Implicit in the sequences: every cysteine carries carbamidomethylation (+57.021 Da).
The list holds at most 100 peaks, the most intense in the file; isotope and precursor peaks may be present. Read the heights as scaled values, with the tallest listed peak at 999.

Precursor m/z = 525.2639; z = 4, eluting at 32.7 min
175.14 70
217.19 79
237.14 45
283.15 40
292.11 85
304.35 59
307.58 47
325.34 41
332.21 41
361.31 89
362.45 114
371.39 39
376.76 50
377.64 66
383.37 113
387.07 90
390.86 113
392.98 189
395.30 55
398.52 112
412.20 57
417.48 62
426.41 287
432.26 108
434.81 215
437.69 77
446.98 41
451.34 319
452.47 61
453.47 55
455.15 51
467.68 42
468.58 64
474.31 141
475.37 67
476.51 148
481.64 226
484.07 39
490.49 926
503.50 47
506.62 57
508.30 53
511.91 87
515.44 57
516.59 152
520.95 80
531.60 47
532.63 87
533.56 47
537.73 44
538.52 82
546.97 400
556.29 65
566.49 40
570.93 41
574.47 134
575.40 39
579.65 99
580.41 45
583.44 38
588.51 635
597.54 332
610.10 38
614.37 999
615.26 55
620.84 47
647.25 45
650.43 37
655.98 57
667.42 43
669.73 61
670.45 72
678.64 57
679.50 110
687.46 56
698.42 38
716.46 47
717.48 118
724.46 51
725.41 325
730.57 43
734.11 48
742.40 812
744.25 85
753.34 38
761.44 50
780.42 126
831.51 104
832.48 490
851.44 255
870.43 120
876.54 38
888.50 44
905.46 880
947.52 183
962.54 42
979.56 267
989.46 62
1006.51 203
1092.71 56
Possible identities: {"KEHSQGLAQLTYQYFER": "99%"}
Modifications: none; Error: -0.7 ppm; Share of listed intensity explained: 55%; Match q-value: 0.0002; Residues whose order the peaks leave open: K1-H3, S4-G6
Marked peaks: 175.14 is y1+, 304.35 is y2+, 390.86 is b7++, 395.30 is b3+, 426.41 is b8++, 451.34 is y3+, 452.47 is y3+ isotope, 490.49 is b9++, 546.97 is b10++, 588.51 is b11-H2O++, 597.54 is b11++, 614.37 is y4+, 615.26 is y4+ isotope, 667.42 is b6+, 716.46 is y11++, 725.41 is y5-NH3+, 742.40 is y5+, 780.42 is b7+, 851.44 is b8+, 905.46 is y6+, 979.56 is b9+, 989.46 is y7-NH3+, 1006.51 is y7+, 1092.71 is b10+

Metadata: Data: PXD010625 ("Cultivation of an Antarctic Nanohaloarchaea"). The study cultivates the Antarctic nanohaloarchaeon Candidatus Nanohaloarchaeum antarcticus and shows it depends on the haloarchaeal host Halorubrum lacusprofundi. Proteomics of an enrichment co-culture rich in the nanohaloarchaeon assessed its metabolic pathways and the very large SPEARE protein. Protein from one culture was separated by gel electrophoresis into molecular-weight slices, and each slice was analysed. The peptides come from proteins digested with trypsin. Mass spectrometer used: Orbitrap Fusion Lumos. Low-resolution MS/MS; allow 0.5 m/z on fragment masses.